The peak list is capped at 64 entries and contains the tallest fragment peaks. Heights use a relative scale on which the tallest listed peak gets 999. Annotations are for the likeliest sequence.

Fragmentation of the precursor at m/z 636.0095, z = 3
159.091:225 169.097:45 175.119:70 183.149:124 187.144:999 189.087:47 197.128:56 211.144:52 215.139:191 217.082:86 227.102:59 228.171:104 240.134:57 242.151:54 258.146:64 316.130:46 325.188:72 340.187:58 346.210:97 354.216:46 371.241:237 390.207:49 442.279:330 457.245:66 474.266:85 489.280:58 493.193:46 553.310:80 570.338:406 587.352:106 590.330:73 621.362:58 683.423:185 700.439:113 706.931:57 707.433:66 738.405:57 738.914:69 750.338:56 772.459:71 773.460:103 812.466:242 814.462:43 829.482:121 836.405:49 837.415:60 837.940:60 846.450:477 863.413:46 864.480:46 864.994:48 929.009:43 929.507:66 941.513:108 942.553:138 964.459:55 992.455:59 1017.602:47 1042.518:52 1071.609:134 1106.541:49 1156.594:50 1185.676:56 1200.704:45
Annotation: 187.144 is a2, 189.087 is internal SE-CO, 197.128 is b2-H2O, 215.139 is b2, 217.082 is internal SE, 242.151 is internal LQ, 258.146 is y2-NH3, 346.210 is y3, 457.245 is y4-NH3, 474.266 is y4, 493.193 is internal SEFE, 587.352 is y5, 700.439 is y6, 738.405 is y12++, 812.466 is y7-NH3, 829.482 is y7, 837.940 is y14-NH3++, 846.450 is y14++, 942.553 is y8, 964.459 is b8, 1071.609 is y9
Possible sequences:
1. TISEFEKEIELLQAQK (prob. 99%)
Chemical formula: C85H140N20O29
Calculated mass: 1905.0095 Da
Share of listed intensity explained: 47%
Bond coverage: 9 of 15
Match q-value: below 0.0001
From protein: Unconventional myosin-Vc (MYO5C, Q9NQX4)
Protein's organism: Homo sapiens
Stretches of unproven order: T1-I2, S3-E4, F5-K7, A14-K16

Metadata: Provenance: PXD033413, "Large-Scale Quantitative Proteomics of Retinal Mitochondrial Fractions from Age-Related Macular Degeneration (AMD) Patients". Sampled organism(s): Homo sapiens. The sample: material: retinal pigment epithelium, organelle-enriched fraction; clinical group: early AMD (Minnesota Grading System stage 2). Protein digestion was performed with trypsin. For these measurements the instrument was Orbitrap Fusion Lumos.